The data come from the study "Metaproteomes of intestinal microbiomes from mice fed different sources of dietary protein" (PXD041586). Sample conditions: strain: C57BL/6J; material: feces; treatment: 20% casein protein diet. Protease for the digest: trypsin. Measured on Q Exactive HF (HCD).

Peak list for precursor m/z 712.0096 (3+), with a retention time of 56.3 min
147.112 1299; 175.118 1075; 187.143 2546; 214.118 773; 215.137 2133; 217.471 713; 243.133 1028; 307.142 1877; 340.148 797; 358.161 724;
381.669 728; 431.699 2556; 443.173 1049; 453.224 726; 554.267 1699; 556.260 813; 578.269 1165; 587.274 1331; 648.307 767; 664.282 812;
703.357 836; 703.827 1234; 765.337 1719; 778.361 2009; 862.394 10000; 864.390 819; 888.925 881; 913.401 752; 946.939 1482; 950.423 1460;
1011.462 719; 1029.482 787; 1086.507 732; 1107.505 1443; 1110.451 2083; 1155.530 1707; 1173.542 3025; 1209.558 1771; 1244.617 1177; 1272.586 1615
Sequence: IEDTRYPPGGSVPTDEIC[Carbamidomethyl]K (prob. 99%)
Mods: carbamidomethylation on C18 | Monoisotopic mass: 2133.0048 Da | Share of listed intensity explained: 66% | Backbone bonds with an ion: 11 of 18 | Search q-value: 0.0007 | From protein: Mucin-2 (Muc2, Q80Z19) | Protein positions: 1189-1207
Interpreted peaks: y7+ (862.394) | b11+ (1173.542) | y7++ (431.699) | a2+ (215.137) | b6+ (778.361) | y2+ (307.142) | y6+ (765.337) | b11-H2O+ (1155.530) | b12+ (1272.586) | b11++ (587.274) | y1+ (147.112) | a12+ (1244.617) | b11-H2O++ (578.269) | int PTDE (443.173) | b2+ (243.133) | y16++ (888.925) | int PTDEI (556.260) | y5+ (664.282) | b3-H2O+ (340.148) | b9+ (1029.482) | b10+ (1086.507) | b3+ (358.161) | b9-H2O+ (1011.462)